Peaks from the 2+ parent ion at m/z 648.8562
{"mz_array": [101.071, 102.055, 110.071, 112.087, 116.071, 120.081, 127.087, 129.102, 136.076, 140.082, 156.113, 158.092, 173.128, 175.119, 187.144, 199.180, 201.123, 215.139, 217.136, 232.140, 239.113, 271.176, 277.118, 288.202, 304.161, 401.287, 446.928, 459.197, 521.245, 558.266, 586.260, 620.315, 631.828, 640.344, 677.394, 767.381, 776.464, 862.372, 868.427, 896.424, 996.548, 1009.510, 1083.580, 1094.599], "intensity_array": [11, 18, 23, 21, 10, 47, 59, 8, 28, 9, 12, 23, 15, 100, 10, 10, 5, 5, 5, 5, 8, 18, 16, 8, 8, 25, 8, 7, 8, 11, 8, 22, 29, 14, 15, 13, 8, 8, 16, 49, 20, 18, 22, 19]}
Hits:
1) [Carbamidomethyl]-RSGYVFELLR (85%)
2) something unlisted (15%)
Calculated mass: 1295.6986 Da | Intensity explained: 64% | Bonds covered: 8 of 9 | Protein: Histidine-rich glycoprotein (Hrg, Q9ESB3) | Organism: Mus musculus
Assignments: 175.119 = y(1), 288.202 = y(2), 401.287 = y(3), 677.394 = y(5), 776.464 = y(6), 996.548 = y(8), 1083.580 = y(9), 521.245 = b(4), 620.315 = b(5), 767.381 = b(6), 896.424 = b(7), 1009.510 = b(8), 158.092 = y(1)-17, 271.176 = y(2)-17, 868.427 = a(7), 640.344 = precursor-17^2, 277.118 = int. FE, 102.055 = Imm-E, 112.087 = Imm-R-17, 120.081 = Imm-F, 136.076 = Imm-Y

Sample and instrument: The specimen is from Mus musculus. Citrated plasma diluted, heparin affinity chromatography, 2 M NaCl eluate adsorbed on StrataClean beads, on-bead trypsin digestion, yeast enolase spike; nanoLC C18 2 h gradient, Q Exactive top10 data-dependent acquisition, Top3 label-free quantification. Conditions of this sample: strain: CD1; material: plasma; extract: heparin-bound fraction; health: normal pancreas. Protein cleavage by trypsin. MS used: Q Exactive.